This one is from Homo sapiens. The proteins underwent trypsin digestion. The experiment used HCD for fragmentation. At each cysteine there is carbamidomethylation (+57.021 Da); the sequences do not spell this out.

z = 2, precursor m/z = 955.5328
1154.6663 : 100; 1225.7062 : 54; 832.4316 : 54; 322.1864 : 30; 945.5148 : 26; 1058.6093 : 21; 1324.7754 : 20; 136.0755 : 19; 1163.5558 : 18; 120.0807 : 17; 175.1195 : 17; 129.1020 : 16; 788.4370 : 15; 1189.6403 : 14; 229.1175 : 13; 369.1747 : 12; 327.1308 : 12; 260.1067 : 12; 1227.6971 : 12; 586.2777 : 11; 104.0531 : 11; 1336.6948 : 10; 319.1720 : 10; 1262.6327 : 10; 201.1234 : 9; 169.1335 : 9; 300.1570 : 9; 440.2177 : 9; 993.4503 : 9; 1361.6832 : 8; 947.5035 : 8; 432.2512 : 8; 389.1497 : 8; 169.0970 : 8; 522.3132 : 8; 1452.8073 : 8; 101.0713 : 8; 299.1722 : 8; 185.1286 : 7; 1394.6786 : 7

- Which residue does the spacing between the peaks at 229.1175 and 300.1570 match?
  For a gap of 71.0395, the match is alanine (A), with residue mass 71.0371.

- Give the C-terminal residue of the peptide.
  R (arginine).

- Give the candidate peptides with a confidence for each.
  1) LN(+0.98)ASAQVAPGLVGWLISGR - confident, 99%

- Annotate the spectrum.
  {"175.1195": "y1", "319.1720": "y3", "432.2512": "y4", "788.4370": "y7", "1154.6663": "y11", "1225.7062": "y12", "1324.7754": "y13", "1452.8073": "y14", "229.1175": "b2", "300.1570": "b3", "586.2777": "b6", "369.1747": "b4-18", "440.2177": "b5-18", "201.1234": "a2", "169.0970": "int AP", "299.1722": "int AQV", "101.0713": "immonium Q"}

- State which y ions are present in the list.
  y1, y3, y4, y7, y11, y12, y13 and y14.

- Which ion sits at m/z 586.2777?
  The ion observed at m/z 586.2777 is b6. It represents the first 6 residues (LNASAQ), charge 1+.

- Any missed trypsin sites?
  There are none.